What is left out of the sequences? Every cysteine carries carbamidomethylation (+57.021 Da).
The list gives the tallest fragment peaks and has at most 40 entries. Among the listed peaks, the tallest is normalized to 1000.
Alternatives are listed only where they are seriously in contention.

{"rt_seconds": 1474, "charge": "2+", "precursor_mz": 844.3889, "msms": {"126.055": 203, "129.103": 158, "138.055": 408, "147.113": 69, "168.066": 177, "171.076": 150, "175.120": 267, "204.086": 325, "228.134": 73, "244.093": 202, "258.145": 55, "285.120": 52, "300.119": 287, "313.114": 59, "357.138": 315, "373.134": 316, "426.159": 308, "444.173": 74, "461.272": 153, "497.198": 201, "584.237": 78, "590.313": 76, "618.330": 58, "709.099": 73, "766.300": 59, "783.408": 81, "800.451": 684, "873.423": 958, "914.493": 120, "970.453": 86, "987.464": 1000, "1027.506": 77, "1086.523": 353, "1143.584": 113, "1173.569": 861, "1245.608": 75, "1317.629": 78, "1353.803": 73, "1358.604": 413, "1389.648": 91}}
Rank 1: (ac)-AGEGSASVNPNCEVVR (very high, 99%)
Mods: acetylation on the N-terminus
Chemical formula: C67H110N22O27S
Theoretical neutral mass: 1686.7631 Da
Mass error: +0.1 ppm
Matched intensity: 56%
Bonds covered: 9 of 15
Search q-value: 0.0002
Organism: Apis mellifera
Assigned peaks: {"987.464": "y8", "873.423": "y7", "1173.569": "y10", "1086.523": "y9", "357.138": "b4", "426.159": "b5-H2O", "300.119": "b3", "175.120": "y1", "244.093": "internal GEG", "497.198": "b6-H2O", "171.076": "b2", "970.453": "y8-NH3", "584.237": "b7-H2O", "444.173": "b5", "258.145": "internal ASV"}

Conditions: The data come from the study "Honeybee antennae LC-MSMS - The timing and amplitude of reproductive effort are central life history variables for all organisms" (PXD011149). The sample was sourced from Apis mellifera. The study asks why honey bees selected for royal jelly production raise far more queens, focusing on sensory differences in nurse bees. Antennal proteomes of nurse bees from unselected Italian bees and royal jelly bees (3 colonies each) were compared by label-free quantification. Peptides were produced with trypsin as the protease. The instrument used was Q Exactive.